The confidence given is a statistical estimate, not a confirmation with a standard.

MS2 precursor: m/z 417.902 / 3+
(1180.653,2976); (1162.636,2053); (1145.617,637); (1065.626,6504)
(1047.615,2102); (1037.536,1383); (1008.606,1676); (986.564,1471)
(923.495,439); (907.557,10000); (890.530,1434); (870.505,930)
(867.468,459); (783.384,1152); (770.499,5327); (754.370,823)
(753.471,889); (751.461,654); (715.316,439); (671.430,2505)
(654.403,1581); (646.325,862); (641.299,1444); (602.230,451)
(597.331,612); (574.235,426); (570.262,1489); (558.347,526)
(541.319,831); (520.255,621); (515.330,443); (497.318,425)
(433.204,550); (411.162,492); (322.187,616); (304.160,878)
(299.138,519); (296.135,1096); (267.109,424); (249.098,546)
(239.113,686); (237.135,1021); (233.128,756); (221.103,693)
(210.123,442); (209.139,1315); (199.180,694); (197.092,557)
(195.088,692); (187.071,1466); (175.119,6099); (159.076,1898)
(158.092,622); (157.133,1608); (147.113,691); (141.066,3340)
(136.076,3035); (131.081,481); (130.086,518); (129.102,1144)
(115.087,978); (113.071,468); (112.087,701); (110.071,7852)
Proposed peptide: ADGTHVINLRR
Assignment confidence: 0.99
Mods: none
Calculated mass: 1250.6844 Da
Intensity explained: 65%
Precursor neutral mass: 1250.684 Da
Residues whose order the peaks leave open: N8-R10
Peaks accounted for: 175.119 y_1 +R; 558.347 y_4 +NLR; 671.430 y_5 +I; 770.499 y_6 +V; 907.557 y_7 +H; 1008.606 y_8 +T; 1065.626 y_9 +G; 1180.653 y_10 +D; 187.071 b_2 +AD; 158.092 y_1-17; 541.319 y_4-17; 654.403 y_5-17; 753.471 y_6-17; 890.530 y_7-17; 1047.615 y_9-18; 1162.636 y_10-18; 159.076 a_2; 209.139 int HV-28; 221.103 int TH-18; 237.135 int HV; 239.113 int TH; 296.135 int GTH; 411.162 int DGTH; 497.318 int INLR; 110.071 imm H; 112.087 imm R-17

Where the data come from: The study covers Spodoptera frugiperda and Trichoplusia ni. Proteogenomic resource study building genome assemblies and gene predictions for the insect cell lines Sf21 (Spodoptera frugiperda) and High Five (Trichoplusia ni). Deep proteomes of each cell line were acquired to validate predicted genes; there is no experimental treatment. The sample: strain: Sf21; material: cells; extract: tryptic peptides, high pH reversed-phase prefractionated; method: MaxQuant Andromeda peak list, HCD FTMS. Digested with trypsin. The software merged each recognised isotope cluster into one peak at charge 1.